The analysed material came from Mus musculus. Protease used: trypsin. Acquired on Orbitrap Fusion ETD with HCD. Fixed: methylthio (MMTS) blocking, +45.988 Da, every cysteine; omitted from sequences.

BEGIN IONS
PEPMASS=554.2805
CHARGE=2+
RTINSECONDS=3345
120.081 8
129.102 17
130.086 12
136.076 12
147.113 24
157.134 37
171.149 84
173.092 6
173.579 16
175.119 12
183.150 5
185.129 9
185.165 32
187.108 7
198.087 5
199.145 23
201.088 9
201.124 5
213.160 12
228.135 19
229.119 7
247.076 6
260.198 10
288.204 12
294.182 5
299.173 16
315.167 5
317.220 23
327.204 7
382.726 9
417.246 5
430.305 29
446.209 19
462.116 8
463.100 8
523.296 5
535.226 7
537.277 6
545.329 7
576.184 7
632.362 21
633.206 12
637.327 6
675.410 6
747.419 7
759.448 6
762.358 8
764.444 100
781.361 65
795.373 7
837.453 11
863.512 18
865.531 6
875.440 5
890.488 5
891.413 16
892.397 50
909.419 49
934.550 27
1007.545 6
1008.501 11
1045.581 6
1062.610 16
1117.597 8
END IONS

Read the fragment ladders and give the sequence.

Taking the precursor at m/z 554.2805 with its charge of 2+, we get a neutral mass of 1106.546 Da.

Series: y; read from: C-terminus; start: water plus a proton (19.018):
y1 147.113: +128.095 = K
y2 260.198: +113.085 = L/I
y3 317.220: +57.022 = G
y4 430.305: +113.085 = L/I
y5 545.329: +115.024 = D
y6 632.362: +87.033 = S
y7 781.361: +148.999 = C(+45.99)
y8 909.419: +128.058 = Q
Delta mass, final y ion to intact peptide (MH+): 198.13 = possibly V + V

Take a proton (1.007) as the start and read the b series from the N-terminus:
b2 199.145: +198.138 = possibly V + V
b3 327.204: +128.059 = Q

What the steps support is {198.138}QCSDLGLK; they leave the rest open. Mass does not tell L from I, so L stands for either.

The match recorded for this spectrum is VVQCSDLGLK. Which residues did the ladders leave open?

198.138 = VV (calculated 198.137)
Its calculated mass is 1106.546 Da, and the precursor gives 1106.546.

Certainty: very strong
Annotated peaks: 171.149 a2, 781.361 y7, 892.397 y8-NH3, 909.419 y8, 430.305 y4, 147.113 y1, 199.145 b2, 317.220 y3, 632.362 y6, 228.135 int(VQ), 446.209 y8-H2O 2+, 129.102 y1-H2O, 891.413 y8-H2O, 130.086 y1-NH3, 260.198 y2, 229.119 int(DL), 327.204 b3, 545.329 y5, 201.124 int(DL-CO)